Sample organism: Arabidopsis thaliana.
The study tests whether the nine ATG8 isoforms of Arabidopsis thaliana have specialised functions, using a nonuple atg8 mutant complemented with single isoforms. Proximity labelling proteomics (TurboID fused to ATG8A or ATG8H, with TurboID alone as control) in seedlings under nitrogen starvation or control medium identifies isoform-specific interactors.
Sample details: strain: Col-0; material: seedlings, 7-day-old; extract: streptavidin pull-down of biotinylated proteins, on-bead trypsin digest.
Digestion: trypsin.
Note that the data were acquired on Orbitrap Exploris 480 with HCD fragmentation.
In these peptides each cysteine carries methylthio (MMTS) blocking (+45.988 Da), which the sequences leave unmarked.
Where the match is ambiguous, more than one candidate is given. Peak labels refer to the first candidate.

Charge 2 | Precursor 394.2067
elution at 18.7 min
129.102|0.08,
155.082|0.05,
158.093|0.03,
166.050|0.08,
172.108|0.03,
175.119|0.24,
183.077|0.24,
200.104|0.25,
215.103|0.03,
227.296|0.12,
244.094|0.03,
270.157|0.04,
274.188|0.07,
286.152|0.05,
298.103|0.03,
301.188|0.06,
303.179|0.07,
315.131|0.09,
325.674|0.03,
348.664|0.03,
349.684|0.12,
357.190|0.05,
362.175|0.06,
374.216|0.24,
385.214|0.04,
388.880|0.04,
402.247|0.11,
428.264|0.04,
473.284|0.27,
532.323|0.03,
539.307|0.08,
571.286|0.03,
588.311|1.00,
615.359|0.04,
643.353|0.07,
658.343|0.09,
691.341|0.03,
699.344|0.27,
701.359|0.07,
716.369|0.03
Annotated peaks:
m/z 175.119: y_1
m/z 274.188: y_2
m/z 402.247: y_3
m/z 473.284: y_4
m/z 588.311: y_5
m/z 716.369: y_6
m/z 200.104: b_2
m/z 315.131: b_3
m/z 158.093: y_1-NH3
m/z 571.286: y_5-NH3
m/z 699.344: y_6-NH3
m/z 349.684: y_6-H2O++
m/z 183.077: b_2-NH3
m/z 298.103: b_3-NH3
m/z 172.108: a_2
m/z 244.094: internal-QD
Best hit: AQDAQVR
Confidence: firm, 99%
Chemical formula: C31H54N12O12; Calculated mass: 786.3984 Da; Precursor error: +0.5 ppm; Backbone bonds with an ion: 6 of 6; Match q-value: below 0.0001